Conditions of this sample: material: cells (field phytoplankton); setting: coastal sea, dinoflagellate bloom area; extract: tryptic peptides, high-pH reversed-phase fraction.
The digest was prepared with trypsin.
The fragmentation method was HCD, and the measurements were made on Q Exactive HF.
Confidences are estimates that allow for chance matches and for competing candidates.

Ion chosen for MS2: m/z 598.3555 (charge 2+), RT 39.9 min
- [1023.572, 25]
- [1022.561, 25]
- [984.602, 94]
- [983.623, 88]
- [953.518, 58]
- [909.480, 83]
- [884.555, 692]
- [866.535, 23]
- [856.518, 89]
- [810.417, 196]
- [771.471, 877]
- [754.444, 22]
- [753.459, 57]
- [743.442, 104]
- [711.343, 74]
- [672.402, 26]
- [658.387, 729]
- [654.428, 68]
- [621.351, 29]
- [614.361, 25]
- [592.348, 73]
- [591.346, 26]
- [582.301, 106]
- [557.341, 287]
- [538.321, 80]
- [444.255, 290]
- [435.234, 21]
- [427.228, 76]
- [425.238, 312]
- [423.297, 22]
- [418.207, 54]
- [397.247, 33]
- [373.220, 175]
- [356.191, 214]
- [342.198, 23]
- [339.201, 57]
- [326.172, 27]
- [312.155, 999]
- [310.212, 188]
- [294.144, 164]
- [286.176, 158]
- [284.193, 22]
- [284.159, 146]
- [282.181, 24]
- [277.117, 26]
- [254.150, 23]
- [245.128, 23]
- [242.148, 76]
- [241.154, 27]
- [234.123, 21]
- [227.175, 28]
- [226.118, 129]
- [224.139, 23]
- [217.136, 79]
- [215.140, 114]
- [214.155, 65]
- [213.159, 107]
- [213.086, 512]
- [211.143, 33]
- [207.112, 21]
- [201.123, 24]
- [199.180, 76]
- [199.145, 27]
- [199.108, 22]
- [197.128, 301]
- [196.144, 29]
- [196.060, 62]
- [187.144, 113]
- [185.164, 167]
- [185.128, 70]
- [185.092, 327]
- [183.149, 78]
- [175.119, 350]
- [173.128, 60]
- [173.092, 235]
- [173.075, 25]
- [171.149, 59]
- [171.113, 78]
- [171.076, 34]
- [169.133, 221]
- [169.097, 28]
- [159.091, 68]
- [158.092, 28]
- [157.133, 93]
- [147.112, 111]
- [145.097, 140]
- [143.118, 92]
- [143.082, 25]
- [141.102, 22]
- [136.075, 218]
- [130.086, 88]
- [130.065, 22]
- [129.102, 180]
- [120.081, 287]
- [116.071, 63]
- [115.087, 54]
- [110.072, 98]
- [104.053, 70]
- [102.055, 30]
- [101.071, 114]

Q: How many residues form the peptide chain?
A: 11 residues.

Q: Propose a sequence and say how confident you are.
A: DPVLLTLAPTR - 99%

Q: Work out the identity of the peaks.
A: [(312.155, "b_3"), (771.471, "y_7"), (658.387, "y_6"), (884.555, "y_8"), (213.086, "b_2"), (175.119, "y_1"), (185.092, "a_2"), (425.238, "b_4"), (197.128, "internal PV"), (444.255, "y_4"), (557.341, "y_5"), (169.133, "internal PV-28"), (356.191, "y_3-17"), (310.212, "internal PVL"), (373.220, "y_3"), (185.164, "internal VL-28"), (294.144, "b_3-18"), (286.176, "internal TLA"), (284.159, "a_3"), (215.140, "internal LT"), (187.144, "internal LT-28"), (213.159, "internal VL"), (157.133, "internal LA-28"), (983.623, "y_9"), (538.321, "b_5"), (171.113, "internal PT-28"), (199.180, "internal LL-28"), (427.228, "y_4-17"), (185.128, "internal LA"), (753.459, "y_7-18"), (397.247, "a_4"), (169.097, "internal AP"), (227.175, "internal LL"), (158.092, "y_1-17"), (282.181, "internal LAP"), (754.444, "y_7-17"), (423.297, "internal PVLL"), (199.108, "internal PT"), (141.102, "internal AP-28")]

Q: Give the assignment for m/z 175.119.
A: m/z 175.119 = y_1; the last residue (R), charge 1+.

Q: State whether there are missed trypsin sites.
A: There are none.

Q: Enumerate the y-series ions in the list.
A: y1, y3, y4, y5, y6, y7, y8 and y9.